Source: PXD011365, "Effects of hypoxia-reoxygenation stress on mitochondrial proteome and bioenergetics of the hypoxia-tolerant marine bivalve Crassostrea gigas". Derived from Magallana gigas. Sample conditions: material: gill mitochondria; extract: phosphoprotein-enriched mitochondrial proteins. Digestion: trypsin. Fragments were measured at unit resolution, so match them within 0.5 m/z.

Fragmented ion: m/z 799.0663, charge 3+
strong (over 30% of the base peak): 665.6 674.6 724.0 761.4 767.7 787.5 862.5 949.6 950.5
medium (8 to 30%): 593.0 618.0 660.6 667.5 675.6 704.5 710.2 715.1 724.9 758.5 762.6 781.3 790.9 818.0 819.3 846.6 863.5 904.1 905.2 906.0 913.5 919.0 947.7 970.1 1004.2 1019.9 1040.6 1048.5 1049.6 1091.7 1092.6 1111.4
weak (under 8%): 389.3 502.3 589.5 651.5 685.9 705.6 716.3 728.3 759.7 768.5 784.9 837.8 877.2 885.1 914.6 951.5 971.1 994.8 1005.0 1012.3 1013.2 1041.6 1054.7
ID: VLC(+57.02)GEREPVGSYVSTGDSLTLR
How sure: very strong
PTMs: carbamidomethylation on C3
Calculated monoisotopic mass: 2394.1849 Da
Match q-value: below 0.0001
Measured neutral mass: 2394.177 Da
Residues whose order the peaks leave open: V1-E5, R6-V9, G10-S11
Fragment assignments:
- 389.3: y3
- 502.3: y4
- 589.5: y5
- 704.5: y6
- 761.4: y7
- 862.5: y8
- 949.6: y9
- 1048.5: y10
- 919.0: y17++
- 1040.6: b9
- 593.0: b11++
- 674.6: b12++
- 724.0: b13++
- 767.7: b14++
- 818.0: b15++
- 846.6: b16++
- 904.1: b17++
- 947.7: b18++
- 1004.2: b19++
- 1054.7: b20++
- 1111.4: b21++
- 715.1: b13-H2O++
- 758.5: b14-H2O++
- 913.5: a8
- 705.6: y6 iso1
- 762.6: y7 iso1
- 863.5: y8 iso1
- 950.5: y9 iso1
- 1041.6: b9 iso1
- 1049.6: y10 iso1